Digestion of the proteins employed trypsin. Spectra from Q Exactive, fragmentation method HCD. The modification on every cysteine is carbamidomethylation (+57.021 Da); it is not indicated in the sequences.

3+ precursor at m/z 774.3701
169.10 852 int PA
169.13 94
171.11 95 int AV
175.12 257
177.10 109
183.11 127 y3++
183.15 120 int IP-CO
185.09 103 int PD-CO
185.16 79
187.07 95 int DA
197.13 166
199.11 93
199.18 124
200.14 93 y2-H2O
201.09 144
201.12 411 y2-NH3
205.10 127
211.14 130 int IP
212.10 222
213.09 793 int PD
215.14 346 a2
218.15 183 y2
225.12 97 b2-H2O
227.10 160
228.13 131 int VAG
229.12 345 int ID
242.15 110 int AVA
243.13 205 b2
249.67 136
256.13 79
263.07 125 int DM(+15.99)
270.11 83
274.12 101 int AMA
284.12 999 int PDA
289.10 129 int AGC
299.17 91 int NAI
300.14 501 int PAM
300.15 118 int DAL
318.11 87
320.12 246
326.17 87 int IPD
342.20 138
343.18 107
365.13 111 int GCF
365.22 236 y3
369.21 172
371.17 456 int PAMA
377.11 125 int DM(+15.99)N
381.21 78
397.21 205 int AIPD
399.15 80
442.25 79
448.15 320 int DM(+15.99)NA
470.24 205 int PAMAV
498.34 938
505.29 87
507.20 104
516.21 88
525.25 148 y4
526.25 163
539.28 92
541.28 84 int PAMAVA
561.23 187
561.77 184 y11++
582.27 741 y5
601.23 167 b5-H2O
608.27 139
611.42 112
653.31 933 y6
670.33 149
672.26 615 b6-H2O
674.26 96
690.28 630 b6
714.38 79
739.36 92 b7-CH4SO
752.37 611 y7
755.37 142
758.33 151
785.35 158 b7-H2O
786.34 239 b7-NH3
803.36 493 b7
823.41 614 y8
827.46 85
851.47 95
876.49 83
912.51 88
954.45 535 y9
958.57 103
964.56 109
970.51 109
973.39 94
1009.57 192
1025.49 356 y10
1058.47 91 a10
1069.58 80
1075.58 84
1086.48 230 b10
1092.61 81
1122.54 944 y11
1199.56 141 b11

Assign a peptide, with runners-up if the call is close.
EIDM(+15.99)NAIPDALPAMAVAGCFAK
Assignment confidence: 99%

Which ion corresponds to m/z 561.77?
m/z 561.77 corresponds to y11++, i.e. the last 11 residues (PAMAVAGCFAK), charge 2+.

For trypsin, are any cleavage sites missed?
No site was missed.